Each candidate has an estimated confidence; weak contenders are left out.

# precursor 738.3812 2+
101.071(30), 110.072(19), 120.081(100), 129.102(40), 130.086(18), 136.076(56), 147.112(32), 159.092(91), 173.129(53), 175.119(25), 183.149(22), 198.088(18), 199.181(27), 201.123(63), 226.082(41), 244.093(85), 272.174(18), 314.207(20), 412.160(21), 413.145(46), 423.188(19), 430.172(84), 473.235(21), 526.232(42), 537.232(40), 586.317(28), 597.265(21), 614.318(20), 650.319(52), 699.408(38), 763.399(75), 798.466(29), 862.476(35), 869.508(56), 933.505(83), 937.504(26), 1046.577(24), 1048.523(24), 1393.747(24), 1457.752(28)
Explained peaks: a1 at 101.071, y1-H2O at 129.102, y1-NH3 at 130.086, y1 at 147.112, imm(W) at 159.092, b2-H2O at 226.082, b2 at 244.093, b3-H2O at 412.160, b3-NH3 at 413.145, y3 at 423.188, b3 at 430.172, y4-CH4SO at 473.235, b4-NH3 at 526.232, y4 at 537.232, y5-CH4SO at 586.317, b5-NH3 at 597.265, y5 at 650.319, y6 at 763.399, y7-CH4SO at 798.466, y7 at 862.476, y8-CH4SO at 869.508, y8 at 933.505, y9 at 1046.577
What it could be: {"QDWLAVILNM[Oxidation]EK": "confident"}
Mods: oxidation on M10; Elemental formula: C66H106N16O20S; Calculated monoisotopic mass: 1474.7490 Da; Error: -0.8 ppm; Cleavages seen: 9 of 11; Protein match: procollagen-proline 3-dioxygenase (p3h1, A0A0R4I9E8); Residues: 44-55; Organism: Danio rerio; Measured neutral mass: 1474.748 Da

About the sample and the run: The analysed material came from Danio rerio. Recorded for this sample: material: larval heads. The digest was prepared with trypsin. Tandem mass spectra were obtained on Q Exactive. Where isotope peaks gave a fragment's charge, it was converted to its singly charged m/z.